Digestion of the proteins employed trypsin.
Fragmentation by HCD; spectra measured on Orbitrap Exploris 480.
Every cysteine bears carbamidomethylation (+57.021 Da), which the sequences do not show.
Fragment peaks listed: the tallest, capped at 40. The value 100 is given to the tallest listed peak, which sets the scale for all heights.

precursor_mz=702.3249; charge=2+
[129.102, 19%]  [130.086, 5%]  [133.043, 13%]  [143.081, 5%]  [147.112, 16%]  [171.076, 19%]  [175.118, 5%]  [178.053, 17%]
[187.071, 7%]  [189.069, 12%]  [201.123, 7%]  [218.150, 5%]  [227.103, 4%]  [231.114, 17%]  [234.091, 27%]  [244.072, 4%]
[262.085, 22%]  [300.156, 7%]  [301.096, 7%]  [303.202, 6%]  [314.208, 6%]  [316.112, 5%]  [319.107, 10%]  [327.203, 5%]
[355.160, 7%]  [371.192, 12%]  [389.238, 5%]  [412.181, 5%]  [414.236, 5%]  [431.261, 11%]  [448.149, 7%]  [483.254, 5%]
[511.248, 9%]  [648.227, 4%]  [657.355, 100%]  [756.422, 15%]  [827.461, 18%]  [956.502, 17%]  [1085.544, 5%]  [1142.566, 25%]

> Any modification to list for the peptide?
No, there is none to report.

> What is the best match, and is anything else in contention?
CTGEEAVPEQGVK
ID confidence: 0.99

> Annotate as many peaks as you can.
657.355 -> y6; 234.091 -> a2; 1142.566 -> y11; 262.085 -> b2; 129.102 -> y1-H2O; 827.461 -> y8; 956.502 -> y9; 147.112 -> y1; 756.422 -> y7; 133.043 -> a1; 431.261 -> y4; 319.107 -> b3; 511.248 -> PEQGV internal; 300.156 -> EAV internal; 187.071 -> GE internal; 355.160 -> PEQ internal; 448.149 -> b4; 301.096 -> b3-H2O; 303.202 -> y3; 412.181 -> PEQG internal; 1085.544 -> y10; 130.086 -> y1-NH3; 414.236 -> y8++; 316.112 -> GEE internal; 244.072 -> b2-H2O; 648.227 -> b6; 227.103 -> PE internal